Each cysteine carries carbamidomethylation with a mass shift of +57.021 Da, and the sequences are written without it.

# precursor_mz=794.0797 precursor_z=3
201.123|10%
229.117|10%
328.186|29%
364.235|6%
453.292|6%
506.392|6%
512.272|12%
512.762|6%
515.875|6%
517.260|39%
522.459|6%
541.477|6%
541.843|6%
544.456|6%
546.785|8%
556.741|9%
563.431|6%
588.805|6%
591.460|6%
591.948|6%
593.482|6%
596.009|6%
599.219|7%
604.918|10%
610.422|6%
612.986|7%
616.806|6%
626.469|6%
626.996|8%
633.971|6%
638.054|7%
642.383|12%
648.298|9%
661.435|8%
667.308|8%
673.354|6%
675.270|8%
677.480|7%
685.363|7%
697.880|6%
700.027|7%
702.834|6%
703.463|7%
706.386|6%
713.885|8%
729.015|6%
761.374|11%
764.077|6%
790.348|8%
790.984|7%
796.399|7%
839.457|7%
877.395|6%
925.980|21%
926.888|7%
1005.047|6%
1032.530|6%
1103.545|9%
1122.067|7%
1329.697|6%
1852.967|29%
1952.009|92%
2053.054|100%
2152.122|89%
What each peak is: [(517.26, "y5"), (648.30, "y6"), (761.37, "y7"), (925.98, "y17++"), (1952.01, "y18"), (2053.05, "y19"), (2152.12, "y20"), (229.12, "b2"), (328.19, "b3"), (512.27, "b5-H2O"), (1032.53, "b10-H2O"), (201.12, "a2"), (364.24, "int IHL")]
Match: DIVTTNGVIHLIDEVLMPDSAK
Est. probability: 90%
Modifications: none
Chemical formula: C104H174N26O35S
Error: -7.7 ppm
Share of listed intensity explained: 54%
Bonds covered: 7 of 21
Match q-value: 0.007
Order not shown by the fragments: D1-I2, N6-V15, P18-K22

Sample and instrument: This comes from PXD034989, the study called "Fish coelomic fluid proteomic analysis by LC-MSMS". The protease here was trypsin. Instrument used: timsTOF Pro.